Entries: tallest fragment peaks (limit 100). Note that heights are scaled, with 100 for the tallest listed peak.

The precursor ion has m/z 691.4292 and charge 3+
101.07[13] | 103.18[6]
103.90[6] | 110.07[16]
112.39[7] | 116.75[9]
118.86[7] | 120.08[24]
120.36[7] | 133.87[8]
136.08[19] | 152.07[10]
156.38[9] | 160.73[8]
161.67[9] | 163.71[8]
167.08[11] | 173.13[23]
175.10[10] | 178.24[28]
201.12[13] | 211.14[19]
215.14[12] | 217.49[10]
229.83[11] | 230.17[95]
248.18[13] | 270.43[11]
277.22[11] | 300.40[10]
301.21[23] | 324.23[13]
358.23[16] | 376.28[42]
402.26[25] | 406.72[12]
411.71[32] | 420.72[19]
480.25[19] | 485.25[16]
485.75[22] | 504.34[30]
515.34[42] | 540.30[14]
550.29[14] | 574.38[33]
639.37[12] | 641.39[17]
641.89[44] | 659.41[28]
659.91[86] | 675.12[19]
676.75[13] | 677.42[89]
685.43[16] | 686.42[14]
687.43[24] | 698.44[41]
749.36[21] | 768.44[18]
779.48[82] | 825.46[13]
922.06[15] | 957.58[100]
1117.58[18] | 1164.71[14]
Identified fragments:
mz,ion
376.28,y1
677.42,y4
574.38,y6++
687.43,y8++
779.48,y10++
301.21,b1
402.26,b2
515.34,b3
641.89,b8++
698.44,b9++
659.41,y4-H2O
685.43,prec-H2O+++
768.44,PSPEK[TMT6plex] internal
120.08,F immonium
230.17,whole tag
Best hit: [TMT6plex]-ATLPSPEK[TMT6plex]LPGFK[TMT6plex] [0.99]
Mods: a TMT 6/10/11-plex tag on the N-terminus, a TMT 6/10/11-plex tag on K8 and a TMT 6/10/11-plex tag on K13
Molecular formula: C89[13C]12H165N18[15N]3O24
Theoretical neutral mass: 2071.2650 Da
Precursor error: +0.4 ppm
Intensity explained: 42%
Backbone bonds with an ion: 8 of 12
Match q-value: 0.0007
Protein: Ubiquitin-like modifier-activating enzyme 1 (UBA1, A0ABI7WAR7)
Species: Felis catus
Residues the ladder does not order: P4-S5, P6-E7, P10-F12

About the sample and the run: The material is from Felis catus. Recorded for this sample: material: kidney medulla. Digestion enzyme: trypsin. Instrument: Orbitrap Fusion Lumos.